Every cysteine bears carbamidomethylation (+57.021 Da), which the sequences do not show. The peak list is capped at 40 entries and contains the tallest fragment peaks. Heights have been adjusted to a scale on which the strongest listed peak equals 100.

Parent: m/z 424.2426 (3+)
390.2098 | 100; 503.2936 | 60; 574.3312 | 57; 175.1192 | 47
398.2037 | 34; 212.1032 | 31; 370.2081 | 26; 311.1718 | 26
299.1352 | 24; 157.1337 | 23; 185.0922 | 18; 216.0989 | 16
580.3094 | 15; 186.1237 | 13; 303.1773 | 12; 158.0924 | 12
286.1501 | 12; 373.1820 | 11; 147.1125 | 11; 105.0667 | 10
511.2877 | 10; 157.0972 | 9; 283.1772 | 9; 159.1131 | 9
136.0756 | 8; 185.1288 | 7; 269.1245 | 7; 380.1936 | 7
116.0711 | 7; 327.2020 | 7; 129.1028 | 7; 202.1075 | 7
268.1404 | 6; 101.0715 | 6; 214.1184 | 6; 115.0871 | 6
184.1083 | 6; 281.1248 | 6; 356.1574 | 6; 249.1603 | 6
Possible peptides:
  SPNVLSVALSQR: 99%
Mods: none; Elemental formula: C54H95N17O18; Error: +1.5 ppm; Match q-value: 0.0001; Source protein: Hypoxia-inducible factor 1-alpha (HIF1A, Q16665); Position in protein: 687-698
Assignments: 390.2098: y3, 503.2936: y4, 574.3312: y5, 175.1192: y1, 398.2037: b4, 212.1032: PN internal, 370.2081: a4, 311.1718: PNV internal, 299.1352: b3, 157.1337: AL-28 internal, 185.0922: b2, 216.0989: SQ internal, 580.3094: b6-18, 186.1237: NV-28 internal, 303.1773: y2, 158.0924: y1-17, 286.1501: y2-17, 373.1820: y3-17, 511.2877: b5, 157.0972: a2, 185.1288: AL internal, 380.1936: b4-18, 327.2020: NVL internal, 101.0715: immonium Q, 214.1184: NV internal, 184.1083: PN-28 internal, 281.1248: b3-18

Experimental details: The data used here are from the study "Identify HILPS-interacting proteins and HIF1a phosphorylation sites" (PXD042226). The sample material stems from Homo sapiens. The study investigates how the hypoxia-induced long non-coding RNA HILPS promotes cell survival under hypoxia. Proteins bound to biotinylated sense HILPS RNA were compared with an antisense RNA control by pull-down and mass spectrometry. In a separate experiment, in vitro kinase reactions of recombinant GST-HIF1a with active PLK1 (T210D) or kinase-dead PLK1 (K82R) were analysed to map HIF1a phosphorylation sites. The sample: material: in vitro kinase reaction (recombinant GST-HIF1a); treatment: kinase: PLK1 K82R (kinase-dead control). Protein digestion was performed with trypsin. Fragmentation: HCD; instrument: Q Exactive.